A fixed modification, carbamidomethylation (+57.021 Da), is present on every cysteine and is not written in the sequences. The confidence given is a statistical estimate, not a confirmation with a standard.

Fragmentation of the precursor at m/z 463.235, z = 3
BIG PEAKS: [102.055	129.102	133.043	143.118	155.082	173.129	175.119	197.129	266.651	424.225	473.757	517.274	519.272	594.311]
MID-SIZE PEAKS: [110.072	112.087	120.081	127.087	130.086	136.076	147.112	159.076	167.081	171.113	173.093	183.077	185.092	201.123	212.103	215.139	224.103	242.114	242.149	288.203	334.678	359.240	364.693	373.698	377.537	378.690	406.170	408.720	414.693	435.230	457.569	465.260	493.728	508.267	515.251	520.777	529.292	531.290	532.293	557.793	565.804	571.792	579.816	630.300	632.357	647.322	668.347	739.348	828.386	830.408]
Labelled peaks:
- y1, 175.119
- y5, 532.293
- y5++, 266.651
- y6, 647.322
- y7++, 373.698
- y8++, 424.225
- y9++, 473.757
- y10++, 517.274
- y11++, 565.804
- y11+++, 377.537
- y12++, 594.311
- y6-NH3, 630.300
- y7-H2O++, 364.693
- y8-NH3, 830.408
- y10-H2O++, 508.267
- b2-H2O, 183.077
- a1, 102.055
- a2, 173.093
- internal-GP-CO, 127.087
- internal-GP, 155.082
- internal-PS-H2O, 167.081
- internal-VT-CO, 173.129
- internal-PS, 185.092
- internal-VT, 201.123
- internal-GPS-H2O, 224.103
- internal-GPS, 242.114
- Imm-R-NH3, 112.087
Leading candidate: EAGPSVTVDSGGRR, probability 0.99
Modifications: none
Calculated mass: 1386.6852 Da
Explained intensity: 55%
Observed mass: 1386.683 Da
Order taken from the database: E1-A2, S10-R13

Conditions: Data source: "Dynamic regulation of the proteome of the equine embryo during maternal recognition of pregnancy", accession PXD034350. Sample species: Equus caballus. Sample conditions: material: embryo (conceptus). enzyme=trypsin. The mass spectrometer used was Q Exactive HF, with HCD as the fragmentation method.